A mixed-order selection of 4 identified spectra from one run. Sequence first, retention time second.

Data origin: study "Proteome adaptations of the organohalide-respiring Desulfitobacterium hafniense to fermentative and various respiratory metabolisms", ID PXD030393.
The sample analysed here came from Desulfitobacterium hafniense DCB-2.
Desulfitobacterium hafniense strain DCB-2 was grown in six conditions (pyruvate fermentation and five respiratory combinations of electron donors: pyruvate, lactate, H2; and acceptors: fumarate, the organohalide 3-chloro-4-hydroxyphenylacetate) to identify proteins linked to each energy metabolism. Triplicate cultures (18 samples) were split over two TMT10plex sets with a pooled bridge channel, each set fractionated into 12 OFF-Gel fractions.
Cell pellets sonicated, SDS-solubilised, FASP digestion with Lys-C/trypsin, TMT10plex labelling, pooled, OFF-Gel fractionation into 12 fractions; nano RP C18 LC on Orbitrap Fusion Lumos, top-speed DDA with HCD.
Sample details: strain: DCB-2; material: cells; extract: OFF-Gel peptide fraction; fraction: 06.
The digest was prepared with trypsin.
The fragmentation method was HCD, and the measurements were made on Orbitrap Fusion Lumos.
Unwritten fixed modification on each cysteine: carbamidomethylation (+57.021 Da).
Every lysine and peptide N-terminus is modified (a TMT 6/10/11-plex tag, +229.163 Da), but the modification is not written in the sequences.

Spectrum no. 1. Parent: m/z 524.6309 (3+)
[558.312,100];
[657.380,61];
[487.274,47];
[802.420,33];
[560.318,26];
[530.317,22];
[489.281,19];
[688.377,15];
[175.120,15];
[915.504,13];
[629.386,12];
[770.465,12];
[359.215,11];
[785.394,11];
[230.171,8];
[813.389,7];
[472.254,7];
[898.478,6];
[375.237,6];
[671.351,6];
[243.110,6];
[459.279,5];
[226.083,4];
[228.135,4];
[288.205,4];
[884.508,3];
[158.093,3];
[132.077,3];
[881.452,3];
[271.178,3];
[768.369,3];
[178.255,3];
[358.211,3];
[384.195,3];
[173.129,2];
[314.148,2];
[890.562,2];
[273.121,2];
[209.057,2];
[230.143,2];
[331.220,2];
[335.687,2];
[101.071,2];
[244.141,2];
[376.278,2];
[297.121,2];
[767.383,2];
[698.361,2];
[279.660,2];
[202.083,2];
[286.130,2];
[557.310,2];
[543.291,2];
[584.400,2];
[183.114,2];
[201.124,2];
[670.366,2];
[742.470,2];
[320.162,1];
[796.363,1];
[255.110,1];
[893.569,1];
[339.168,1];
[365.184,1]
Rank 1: EQAVINQANSLR, probability 99%
Assigned peaks:
[558.312,100] [b(3)];
[657.380,61] [b(4)];
[487.274,47] [b(2)];
[802.420,33] [y(7)];
[560.318,26] [y(5)];
[530.317,22] [a(3)];
[489.281,19] [y(4)];
[688.377,15] [y(6)];
[175.120,15] [y(1)];
[915.504,13] [y(8)];
[629.386,12] [a(4)];
[770.465,12] [b(5)];
[359.215,11] [b(1)];
[785.394,11] [y(7)-NH3];
[230.171,8] [tag ion];
[813.389,7] [?];
[472.254,7] [y(4)-NH3];
[898.478,6] [y(8)-NH3];
[375.237,6] [y(3)];
[671.351,6] [y(6)-NH3];
[243.110,6] [internal NQ];
[459.279,5] [a(2)];
[226.083,4] [?];
[228.135,4] [internal IN];
[288.205,4] [y(2)];
[884.508,3] [b(6)];
[158.093,3] [y(1)-NH3];
[132.077,3] [?];
[881.452,3] [?];
[271.178,3] [y(2)-NH3];
[768.369,3] [?];
[178.255,3] [?];
[358.211,3] [y(3)-NH3];
[384.195,3] [?];
[173.129,2] [internal SL-CO];
[314.148,2] [internal NQA];
[890.562,2] [?];
[273.121,2] [internal ANS];
[209.057,2] [?];
[230.143,2] [?];
[331.220,2] [a(1)];
[335.687,2] [y(6)-H2O++];
[101.071,2] [Q immonium];
[244.141,2] [?];
[376.278,2] [?];
[297.121,2] [?];
[767.383,2] [?];
[698.361,2] [?];
[279.660,2] [?];
[202.083,2] [internal NS];
[286.130,2] [?];
[557.310,2] [?];
[543.291,2] [y(5)-NH3];
[584.400,2] [?];
[183.114,2] [internal SL-H2O];
[201.124,2] [internal SL];
[670.366,2] [y(6)-H2O];
[742.470,2] [a(5)];
[320.162,1] [?];
[796.363,1] [?];
[255.110,1] [internal ANS-H2O];
[893.569,1] [?];
[339.168,1] [?];
[365.184,1] [?]
Eluted at 71.3 min

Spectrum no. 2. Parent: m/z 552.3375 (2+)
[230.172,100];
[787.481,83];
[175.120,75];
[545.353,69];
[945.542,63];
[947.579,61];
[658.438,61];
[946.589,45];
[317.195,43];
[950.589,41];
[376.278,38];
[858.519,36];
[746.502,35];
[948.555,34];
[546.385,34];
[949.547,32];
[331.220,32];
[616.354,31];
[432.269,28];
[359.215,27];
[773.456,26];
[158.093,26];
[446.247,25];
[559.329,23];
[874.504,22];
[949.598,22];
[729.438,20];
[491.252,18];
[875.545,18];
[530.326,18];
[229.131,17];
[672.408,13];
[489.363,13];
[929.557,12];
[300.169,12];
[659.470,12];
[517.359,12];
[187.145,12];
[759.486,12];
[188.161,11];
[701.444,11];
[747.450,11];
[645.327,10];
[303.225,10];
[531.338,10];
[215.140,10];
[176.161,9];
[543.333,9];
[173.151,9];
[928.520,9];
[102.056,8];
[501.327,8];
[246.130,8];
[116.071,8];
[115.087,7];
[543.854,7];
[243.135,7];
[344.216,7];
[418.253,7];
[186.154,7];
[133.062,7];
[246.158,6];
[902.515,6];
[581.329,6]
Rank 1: TTLLEAAR, probability 99%
Assigned peaks:
[230.172,100] [tag ion];
[787.481,83] [b(5)];
[175.120,75] [y(1)];
[545.353,69] [b(3)];
[945.542,63] [?];
[947.579,61] [?];
[658.438,61] [b(4)];
[946.589,45] [?];
[317.195,43] [y(3)];
[950.589,41] [?];
[376.278,38] [?];
[858.519,36] [b(6)];
[746.502,35] [?];
[948.555,34] [?];
[546.385,34] [?];
[949.547,32] [?];
[331.220,32] [b(1)];
[616.354,31] [?];
[432.269,28] [b(2)];
[359.215,27] [?];
[773.456,26] [y(7)];
[158.093,26] [y(1)-NH3];
[446.247,25] [?];
[559.329,23] [y(5)];
[874.504,22] [?];
[949.598,22] [?];
[729.438,20] [?];
[491.252,18] [?];
[875.545,18] [?];
[530.326,18] [?];
[229.131,17] [y(2)-NH3];
[672.408,13] [y(6)];
[489.363,13] [?];
[929.557,12] [b(7)];
[300.169,12] [y(3)-NH3];
[659.470,12] [?];
[517.359,12] [a(3)];
[187.145,12] [?];
[759.486,12] [a(5)];
[188.161,11] [?];
[701.444,11] [?];
[747.450,11] [?];
[645.327,10] [?];
[303.225,10] [a(1)];
[531.338,10] [?];
[215.140,10] [?];
[176.161,9] [?];
[543.333,9] [p-H2O++];
[173.151,9] [?];
[928.520,9] [?];
[102.056,8] [E immonium];
[501.327,8] [?];
[246.130,8] [?];
[116.071,8] [?];
[115.087,7] [?];
[543.854,7] [?];
[243.135,7] [?];
[344.216,7] [?];
[418.253,7] [?];
[186.154,7] [?];
[133.062,7] [?];
[246.158,6] [y(2)];
[902.515,6] [?];
[581.329,6] [?]
Eluted at 73.7 min

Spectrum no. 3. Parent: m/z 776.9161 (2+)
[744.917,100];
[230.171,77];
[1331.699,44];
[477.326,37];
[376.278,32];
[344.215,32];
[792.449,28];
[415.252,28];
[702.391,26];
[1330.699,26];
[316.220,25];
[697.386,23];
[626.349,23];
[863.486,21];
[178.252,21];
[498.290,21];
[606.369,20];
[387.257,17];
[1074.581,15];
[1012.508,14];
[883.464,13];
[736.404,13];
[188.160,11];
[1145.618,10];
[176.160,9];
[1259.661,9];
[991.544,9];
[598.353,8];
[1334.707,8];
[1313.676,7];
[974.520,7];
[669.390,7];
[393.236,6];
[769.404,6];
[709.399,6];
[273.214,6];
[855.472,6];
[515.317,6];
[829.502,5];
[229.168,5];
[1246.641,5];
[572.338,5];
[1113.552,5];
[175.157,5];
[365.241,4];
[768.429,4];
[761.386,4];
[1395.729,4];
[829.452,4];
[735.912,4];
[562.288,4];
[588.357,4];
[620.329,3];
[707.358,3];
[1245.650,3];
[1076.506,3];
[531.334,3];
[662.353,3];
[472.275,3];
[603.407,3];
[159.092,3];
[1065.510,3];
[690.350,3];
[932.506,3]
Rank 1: NAM[Oxidation]QAWETK, probability 99%
Assigned peaks:
[744.917,100] [p-CH4SO++];
[230.171,77] [tag ion];
[1331.699,44] [?];
[477.326,37] [y(2)];
[376.278,32] [y(1)];
[344.215,32] [b(1)];
[792.449,28] [y(4)];
[415.252,28] [b(2)];
[702.391,26] [?];
[1330.699,26] [?];
[316.220,25] [a(1)];
[697.386,23] [b(5)-CH4SO];
[626.349,23] [b(4)-CH4SO];
[863.486,21] [y(5)];
[178.252,21] [?];
[498.290,21] [b(3)-CH4SO];
[606.369,20] [y(3)];
[387.257,17] [a(2)];
[1074.581,15] [y(7)-CH4SO];
[1012.508,14] [b(7)-CH4SO];
[883.464,13] [b(6)-CH4SO];
[736.404,13] [?];
[188.160,11] [?];
[1145.618,10] [y(8)-CH4SO];
[176.160,9] [?];
[1259.661,9] [?];
[991.544,9] [y(6)];
[598.353,8] [?];
[1334.707,8] [?];
[1313.676,7] [?];
[974.520,7] [y(6)-NH3];
[669.390,7] [?];
[393.236,6] [?];
[769.404,6] [?];
[709.399,6] [?];
[273.214,6] [?];
[855.472,6] [?];
[515.317,6] [?];
[829.502,5] [?];
[229.168,5] [?];
[1246.641,5] [?];
[572.338,5] [?];
[1113.552,5] [b(8)-CH4SO];
[175.157,5] [?];
[365.241,4] [?];
[768.429,4] [?];
[761.386,4] [b(5)];
[1395.729,4] [?];
[829.452,4] [?];
[735.912,4] [?];
[562.288,4] [b(3)];
[588.357,4] [y(3)-H2O];
[620.329,3] [?];
[707.358,3] [?];
[1245.650,3] [?];
[1076.506,3] [b(7)];
[531.334,3] [?];
[662.353,3] [a(4)];
[472.275,3] [?];
[603.407,3] [?];
[159.092,3] [W immonium];
[1065.510,3] [?];
[690.350,3] [b(4)];
[932.506,3] [?]
Eluted at 68.2 min

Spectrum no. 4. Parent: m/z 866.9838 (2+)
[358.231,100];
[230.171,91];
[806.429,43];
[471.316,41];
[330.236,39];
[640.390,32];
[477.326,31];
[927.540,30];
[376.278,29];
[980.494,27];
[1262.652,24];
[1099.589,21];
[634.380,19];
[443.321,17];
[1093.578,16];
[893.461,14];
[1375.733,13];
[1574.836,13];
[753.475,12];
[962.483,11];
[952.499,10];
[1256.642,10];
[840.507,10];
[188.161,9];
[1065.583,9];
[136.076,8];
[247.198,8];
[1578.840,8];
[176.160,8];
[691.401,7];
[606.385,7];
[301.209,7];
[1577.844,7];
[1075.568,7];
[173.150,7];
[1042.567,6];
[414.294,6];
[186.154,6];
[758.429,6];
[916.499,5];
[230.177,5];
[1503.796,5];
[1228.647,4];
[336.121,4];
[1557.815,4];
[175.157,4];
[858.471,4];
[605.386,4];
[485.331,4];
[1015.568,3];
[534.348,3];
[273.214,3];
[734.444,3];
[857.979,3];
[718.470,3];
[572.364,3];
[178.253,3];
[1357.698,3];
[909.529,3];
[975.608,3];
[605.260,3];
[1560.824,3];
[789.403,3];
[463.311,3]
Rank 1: QIYGDSSLYTK, probability 99%
Assigned peaks:
[358.231,100] [b(1)];
[230.171,91] [tag ion];
[806.429,43] [b(5)];
[471.316,41] [b(2)];
[330.236,39] [a(1)];
[640.390,32] [y(3)];
[477.326,31] [y(2)];
[927.540,30] [y(6)];
[376.278,29] [y(1)];
[980.494,27] [b(7)];
[1262.652,24] [y(9)];
[1099.589,21] [y(8)];
[634.380,19] [b(3)];
[443.321,17] [a(2)];
[1093.578,16] [b(8)];
[893.461,14] [b(6)];
[1375.733,13] [y(10)];
[1574.836,13] [?];
[753.475,12] [y(4)];
[962.483,11] [b(7)-H2O];
[952.499,10] [a(7)];
[1256.642,10] [b(9)];
[840.507,10] [y(5)];
[188.161,9] [?];
[1065.583,9] [a(8)];
[136.076,8] [Y immonium];
[247.198,8] [?];
[1578.840,8] [?];
[176.160,8] [?];
[691.401,7] [b(4)];
[606.385,7] [a(3)];
[301.209,7] [?];
[1577.844,7] [?];
[1075.568,7] [b(8)-H2O];
[173.150,7] [?];
[1042.567,6] [y(7)];
[414.294,6] [?];
[186.154,6] [?];
[758.429,6] [?];
[916.499,5] [?];
[230.177,5] [?];
[1503.796,5] [?];
[1228.647,4] [a(9)];
[336.121,4] [internal YGD];
[1557.815,4] [?];
[175.157,4] [?];
[858.471,4] [p-NH3++];
[605.386,4] [?];
[485.331,4] [?];
[1015.568,3] [?];
[534.348,3] [?];
[273.214,3] [?];
[734.444,3] [?];
[857.979,3] [p-H2O++];
[718.470,3] [?];
[572.364,3] [?];
[178.253,3] [?];
[1357.698,3] [b(10)];
[909.529,3] [y(6)-H2O];
[975.608,3] [?];
[605.260,3] [?];
[1560.824,3] [?];
[789.403,3] [b(5)-NH3];
[463.311,3] [?]
Eluted at 81.0 min